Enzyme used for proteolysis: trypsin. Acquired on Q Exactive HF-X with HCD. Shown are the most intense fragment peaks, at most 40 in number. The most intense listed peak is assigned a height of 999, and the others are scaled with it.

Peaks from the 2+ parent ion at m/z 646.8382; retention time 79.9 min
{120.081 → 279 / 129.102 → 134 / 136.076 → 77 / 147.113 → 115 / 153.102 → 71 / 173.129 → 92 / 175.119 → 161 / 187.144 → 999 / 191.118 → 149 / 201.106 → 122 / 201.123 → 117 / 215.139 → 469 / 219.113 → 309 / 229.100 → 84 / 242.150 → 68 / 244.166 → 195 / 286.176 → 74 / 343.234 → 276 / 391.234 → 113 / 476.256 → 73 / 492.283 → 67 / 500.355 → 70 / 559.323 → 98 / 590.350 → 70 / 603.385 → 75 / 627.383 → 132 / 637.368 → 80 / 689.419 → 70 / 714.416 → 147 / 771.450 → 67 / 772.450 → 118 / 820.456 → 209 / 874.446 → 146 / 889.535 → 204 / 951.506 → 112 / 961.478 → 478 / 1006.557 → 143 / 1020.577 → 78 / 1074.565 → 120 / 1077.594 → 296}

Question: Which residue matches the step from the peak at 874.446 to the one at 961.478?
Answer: Taking the difference yields 87.032, in agreement with serine (S), residue mass 87.032.

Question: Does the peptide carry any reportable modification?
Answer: Yes. Mods: carbamidomethylation on C5.

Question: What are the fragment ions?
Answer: y8 at 961.478 | b2 at 219.113 | immonium F at 120.081 | y1 at 175.119 | a2 at 191.118 | y6 at 714.416 | y7 at 874.446 | y5 at 627.383 | y9 at 1074.565

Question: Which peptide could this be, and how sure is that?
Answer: FAISC[Carbamidomethyl]SPELLR (0.99)
Probably co-isolated: SSPMSLVLQTTK/2 at m/z 646.35, with y1 at 147.113 | y5 at 590.350 | y6 at 689.419 | y8 at 889.535 | y9 at 1020.577